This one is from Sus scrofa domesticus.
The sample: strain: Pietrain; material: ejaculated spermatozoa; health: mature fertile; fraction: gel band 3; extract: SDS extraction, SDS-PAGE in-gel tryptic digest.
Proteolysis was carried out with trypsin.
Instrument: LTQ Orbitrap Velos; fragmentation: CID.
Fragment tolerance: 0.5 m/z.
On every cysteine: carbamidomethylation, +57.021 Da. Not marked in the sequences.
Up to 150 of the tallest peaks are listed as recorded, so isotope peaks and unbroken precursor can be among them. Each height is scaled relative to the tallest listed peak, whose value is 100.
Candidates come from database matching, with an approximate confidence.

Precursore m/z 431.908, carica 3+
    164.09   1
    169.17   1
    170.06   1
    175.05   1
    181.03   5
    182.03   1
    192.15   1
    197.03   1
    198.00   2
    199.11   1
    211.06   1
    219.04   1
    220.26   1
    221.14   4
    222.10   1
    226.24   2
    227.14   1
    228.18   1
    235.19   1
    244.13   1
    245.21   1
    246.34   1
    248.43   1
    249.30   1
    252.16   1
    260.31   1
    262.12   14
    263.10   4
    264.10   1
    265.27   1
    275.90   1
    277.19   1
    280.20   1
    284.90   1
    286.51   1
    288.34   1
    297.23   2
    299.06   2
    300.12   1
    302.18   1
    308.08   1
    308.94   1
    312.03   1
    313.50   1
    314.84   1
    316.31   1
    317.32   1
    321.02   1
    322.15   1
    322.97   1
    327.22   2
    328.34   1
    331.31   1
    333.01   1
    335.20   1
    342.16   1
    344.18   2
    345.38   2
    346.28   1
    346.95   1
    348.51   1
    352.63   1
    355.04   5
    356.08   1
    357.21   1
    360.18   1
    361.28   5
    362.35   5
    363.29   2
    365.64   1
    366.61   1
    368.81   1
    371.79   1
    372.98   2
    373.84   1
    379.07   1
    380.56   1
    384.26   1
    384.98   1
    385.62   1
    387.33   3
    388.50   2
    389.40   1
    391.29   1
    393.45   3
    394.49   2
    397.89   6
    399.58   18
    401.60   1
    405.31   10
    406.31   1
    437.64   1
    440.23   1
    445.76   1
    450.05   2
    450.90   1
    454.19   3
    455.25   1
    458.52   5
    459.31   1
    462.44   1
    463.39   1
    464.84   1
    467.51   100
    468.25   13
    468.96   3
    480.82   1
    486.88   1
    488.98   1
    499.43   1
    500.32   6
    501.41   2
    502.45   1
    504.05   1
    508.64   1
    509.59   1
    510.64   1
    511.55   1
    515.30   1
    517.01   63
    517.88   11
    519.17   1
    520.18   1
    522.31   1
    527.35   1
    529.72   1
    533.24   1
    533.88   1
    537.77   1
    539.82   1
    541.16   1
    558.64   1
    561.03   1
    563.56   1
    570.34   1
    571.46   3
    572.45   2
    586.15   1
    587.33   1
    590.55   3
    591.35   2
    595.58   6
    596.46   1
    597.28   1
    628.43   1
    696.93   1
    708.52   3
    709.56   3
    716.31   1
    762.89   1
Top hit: NM(+15.99)VPQHALVIR
Chance of being right: 99%
Intensity explained: 52%
Backbone bonds with an ion: 7 of 10
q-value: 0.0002
Species: Sus scrofa
Observed mass: 1292.702 Da
Matched peaks: 262.12 is b2+, 344.18 is b3-NH3+, 361.28 is b3+, 387.33 is y3+, 397.89 is b7++, 454.19 is b8++, 467.51 is y8++, 500.32 is y4+, 501.41 is y4+ M+1, 517.01 is y9++, 571.46 is y5+, 590.55 is y10++, 708.52 is y6+